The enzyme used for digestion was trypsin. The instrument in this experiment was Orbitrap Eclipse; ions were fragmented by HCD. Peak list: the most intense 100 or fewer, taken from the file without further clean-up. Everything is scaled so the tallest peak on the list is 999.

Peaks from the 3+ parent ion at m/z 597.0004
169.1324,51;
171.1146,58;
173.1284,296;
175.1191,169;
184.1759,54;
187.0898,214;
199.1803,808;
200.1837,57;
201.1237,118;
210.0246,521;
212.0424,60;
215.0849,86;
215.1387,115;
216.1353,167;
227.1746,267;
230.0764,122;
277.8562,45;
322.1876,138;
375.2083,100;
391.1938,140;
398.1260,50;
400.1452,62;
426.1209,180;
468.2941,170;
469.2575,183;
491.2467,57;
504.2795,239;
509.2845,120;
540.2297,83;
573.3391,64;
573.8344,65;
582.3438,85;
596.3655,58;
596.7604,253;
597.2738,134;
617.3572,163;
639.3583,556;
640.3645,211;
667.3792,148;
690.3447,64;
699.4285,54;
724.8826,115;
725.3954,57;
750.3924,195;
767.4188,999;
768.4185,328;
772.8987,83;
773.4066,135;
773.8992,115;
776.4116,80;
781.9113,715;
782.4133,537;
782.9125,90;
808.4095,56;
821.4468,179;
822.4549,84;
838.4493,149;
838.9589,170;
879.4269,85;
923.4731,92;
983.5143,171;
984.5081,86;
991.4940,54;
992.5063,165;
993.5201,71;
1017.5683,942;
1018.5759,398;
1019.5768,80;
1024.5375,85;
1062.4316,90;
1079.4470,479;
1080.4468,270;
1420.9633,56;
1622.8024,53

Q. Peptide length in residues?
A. 16 amino acid residues.

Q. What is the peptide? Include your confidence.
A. LLNDTSKPVGFLLSER (0.99)

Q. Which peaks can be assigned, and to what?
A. 173.1284 = int LS-CO; 175.1191 = y1; 199.1803 = a2; 200.1837 = a2 iso1; 201.1237 = int LS; 216.1353 = int SK; 227.1746 = b2; 230.0764 = int ND; 391.1938 = y3; 504.2795 = y4; 509.2845 = y9²⁺; 573.3391 = y10²⁺; 617.3572 = y5; 667.3792 = y12²⁺; 724.8826 = y13²⁺; 772.8987 = y14-H2O²⁺; 773.4066 = y14-NH3²⁺; 781.9113 = y14²⁺; 782.4133 = y14²⁺ iso1; 782.9125 = y14²⁺ iso2; 821.4468 = y7; 822.4549 = y7 iso1; 838.4493 = y15²⁺; 1017.5683 = y9; 1018.5759 = y9 iso1; 1019.5768 = y9 iso2